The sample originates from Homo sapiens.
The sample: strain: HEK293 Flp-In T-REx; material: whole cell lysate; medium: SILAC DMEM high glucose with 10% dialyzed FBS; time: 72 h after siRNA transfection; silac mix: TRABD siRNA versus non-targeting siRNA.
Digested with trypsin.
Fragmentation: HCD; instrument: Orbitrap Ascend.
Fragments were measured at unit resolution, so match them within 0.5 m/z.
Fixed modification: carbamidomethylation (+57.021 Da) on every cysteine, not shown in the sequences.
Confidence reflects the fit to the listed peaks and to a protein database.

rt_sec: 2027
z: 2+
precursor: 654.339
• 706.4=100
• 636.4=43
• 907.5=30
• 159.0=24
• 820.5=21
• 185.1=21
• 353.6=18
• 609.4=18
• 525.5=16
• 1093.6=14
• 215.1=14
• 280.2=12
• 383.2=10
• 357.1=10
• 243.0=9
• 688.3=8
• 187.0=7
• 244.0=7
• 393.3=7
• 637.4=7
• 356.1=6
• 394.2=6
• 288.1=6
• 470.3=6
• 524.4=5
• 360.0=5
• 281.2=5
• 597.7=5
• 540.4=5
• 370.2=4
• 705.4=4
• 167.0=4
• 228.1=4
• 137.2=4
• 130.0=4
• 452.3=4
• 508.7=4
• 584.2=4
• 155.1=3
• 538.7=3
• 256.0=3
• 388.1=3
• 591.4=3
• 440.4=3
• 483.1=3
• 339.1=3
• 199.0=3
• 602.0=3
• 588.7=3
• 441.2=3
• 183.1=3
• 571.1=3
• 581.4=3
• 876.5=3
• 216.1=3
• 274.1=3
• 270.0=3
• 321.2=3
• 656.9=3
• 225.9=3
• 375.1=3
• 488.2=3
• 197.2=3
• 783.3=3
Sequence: ITWSNPPAQGAR[Label:13C(6)15N(4)]
How sure: 99%
Not ruled out: none
PTMs: a heavy SILAC label on R12
Share of listed intensity explained: 50%
Bonds covered: 6 of 11
Protein match: Aspartate aminotransferase, cytoplasmic (GOT1, P17174)
Identified fragments:
mz,ion
185.1,y1
609.4,y6
706.4,y7
353.6,y7^2
820.5,y8
907.5,y9
1093.6,y10
215.1,b2
488.2,b4
197.2,b2-H2O
383.2,b3-H2O
470.3,b4-H2O
159.0,immonium W